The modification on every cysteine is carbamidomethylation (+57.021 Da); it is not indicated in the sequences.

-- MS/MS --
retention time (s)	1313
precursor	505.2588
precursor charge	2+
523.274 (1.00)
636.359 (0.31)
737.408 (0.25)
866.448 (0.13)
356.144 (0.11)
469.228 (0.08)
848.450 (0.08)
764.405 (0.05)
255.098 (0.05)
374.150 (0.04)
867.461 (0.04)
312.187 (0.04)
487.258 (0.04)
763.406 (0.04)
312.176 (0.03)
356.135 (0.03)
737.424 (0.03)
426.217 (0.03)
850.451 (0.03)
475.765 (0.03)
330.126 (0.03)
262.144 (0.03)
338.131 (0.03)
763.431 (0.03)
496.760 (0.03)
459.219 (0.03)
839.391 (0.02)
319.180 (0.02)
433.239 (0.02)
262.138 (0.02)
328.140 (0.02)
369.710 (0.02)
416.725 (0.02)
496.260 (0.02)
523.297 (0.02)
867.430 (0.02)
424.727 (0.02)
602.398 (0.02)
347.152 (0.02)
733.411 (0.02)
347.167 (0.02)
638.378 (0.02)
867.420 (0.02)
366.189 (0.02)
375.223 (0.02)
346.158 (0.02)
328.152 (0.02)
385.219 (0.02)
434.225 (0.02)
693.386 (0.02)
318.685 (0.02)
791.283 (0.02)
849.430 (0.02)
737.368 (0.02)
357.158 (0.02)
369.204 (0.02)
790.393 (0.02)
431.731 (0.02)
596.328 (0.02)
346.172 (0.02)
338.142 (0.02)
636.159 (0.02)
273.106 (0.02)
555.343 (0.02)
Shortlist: {"[Acetyl]-TETLPNHR": "99%"}
Formula: C42H68N14O15; Theoretical neutral mass: 1008.4989 Da; Explained intensity: 69%; Protein's organism: Candidatus Lokiarchaeum; Observed mass: 1008.503 Da
What each peak is: 523.274 (y4+) | 636.359 (y5+) | 737.408 (y6+) | 866.448 (y7+) | 356.144 (b3-H2O+) | 469.228 (b4-H2O+) | 848.450 (y7-H2O+) | 255.098 (b2-H2O+) | 374.150 (b3+) | 312.176 (y2+) | 426.217 (y3+) | 496.760 (p-H2O++ M+1) | 262.138 (y4++) | 496.260 (p-H2O++) | 424.727 (y7-H2O++) | 346.158 (a3+) | 318.685 (y5++) | 849.430 (y7-NH3+) | 369.204 (y6++) | 273.106 (b2+)

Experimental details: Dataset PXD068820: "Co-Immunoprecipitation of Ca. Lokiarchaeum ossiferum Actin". The material is from Candidatus Lokiarchaeum ossiferum. Conditions of this sample: material: formaldehyde-crosslinked cell lysate; treatment: anti-Lokiactin antibody pull-down; extract: immunoprecipitation, on-bead digest. Cleavage enzyme: trypsin. Spectrometer: timsTOF HT.